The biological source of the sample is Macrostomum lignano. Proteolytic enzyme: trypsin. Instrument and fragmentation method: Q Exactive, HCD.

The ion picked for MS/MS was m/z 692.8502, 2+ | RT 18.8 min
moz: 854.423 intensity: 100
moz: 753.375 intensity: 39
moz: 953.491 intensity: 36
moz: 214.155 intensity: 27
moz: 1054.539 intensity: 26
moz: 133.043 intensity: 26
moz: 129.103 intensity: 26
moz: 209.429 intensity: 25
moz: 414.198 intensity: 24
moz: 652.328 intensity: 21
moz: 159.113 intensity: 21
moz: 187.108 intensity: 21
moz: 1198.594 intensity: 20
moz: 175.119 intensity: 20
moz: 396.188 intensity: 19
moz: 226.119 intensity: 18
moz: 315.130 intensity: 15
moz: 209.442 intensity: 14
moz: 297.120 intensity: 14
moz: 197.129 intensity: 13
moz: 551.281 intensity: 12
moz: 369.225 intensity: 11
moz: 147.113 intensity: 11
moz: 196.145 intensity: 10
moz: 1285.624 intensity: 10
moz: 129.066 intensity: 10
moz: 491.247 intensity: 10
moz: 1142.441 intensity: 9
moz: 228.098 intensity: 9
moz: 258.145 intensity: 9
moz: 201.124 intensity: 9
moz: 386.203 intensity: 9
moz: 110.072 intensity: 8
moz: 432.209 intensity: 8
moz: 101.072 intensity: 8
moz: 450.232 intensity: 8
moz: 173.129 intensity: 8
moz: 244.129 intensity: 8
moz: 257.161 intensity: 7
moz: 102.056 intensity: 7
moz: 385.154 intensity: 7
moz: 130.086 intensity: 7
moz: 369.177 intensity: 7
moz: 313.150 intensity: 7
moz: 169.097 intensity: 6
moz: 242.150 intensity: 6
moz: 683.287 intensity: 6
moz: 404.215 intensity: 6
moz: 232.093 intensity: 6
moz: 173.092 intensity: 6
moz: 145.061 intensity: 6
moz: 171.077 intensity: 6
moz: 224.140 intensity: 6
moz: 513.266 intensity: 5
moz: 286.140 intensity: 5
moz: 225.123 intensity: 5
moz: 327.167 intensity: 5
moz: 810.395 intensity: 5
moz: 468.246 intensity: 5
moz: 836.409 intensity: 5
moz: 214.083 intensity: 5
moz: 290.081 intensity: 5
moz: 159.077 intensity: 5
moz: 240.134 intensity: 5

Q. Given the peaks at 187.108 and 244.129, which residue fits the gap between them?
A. gap=57.021; residue=glycine (G); residue mass=57.021

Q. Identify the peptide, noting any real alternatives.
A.
#1 VSGSTVTTTTTSSR 99%

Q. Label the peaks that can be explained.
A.
internal SG	145.061
a(2)+	159.113
b(2)-H2O+	169.097
internal TV-CO	173.129
y(1)+	175.119
b(2)+	187.108
internal TV	201.124
internal SGS-H2O	214.083
b(3)-H2O+	226.119
internal SGS	232.093
b(3)+	244.129
b(4)-H2O+	313.150
a(5)+	404.215
b(5)-H2O+	414.198
b(5)+	432.209
y(4)+	450.232
y(9)-H2O++	468.246
b(6)-H2O+	513.266
y(5)+	551.281
y(6)+	652.328
y(7)+	753.375
y(8)-H2O+	836.409
y(8)+	854.423
y(9)+	953.491
y(10)+	1054.539
y(12)+	1198.594
y(13)+	1285.624

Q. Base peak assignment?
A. The signal at m/z 854.423 corresponds to y(8)+, namely the last 8 residues (TTTTTSSR), charge 1+.

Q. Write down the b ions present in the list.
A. b2, b3 and b5.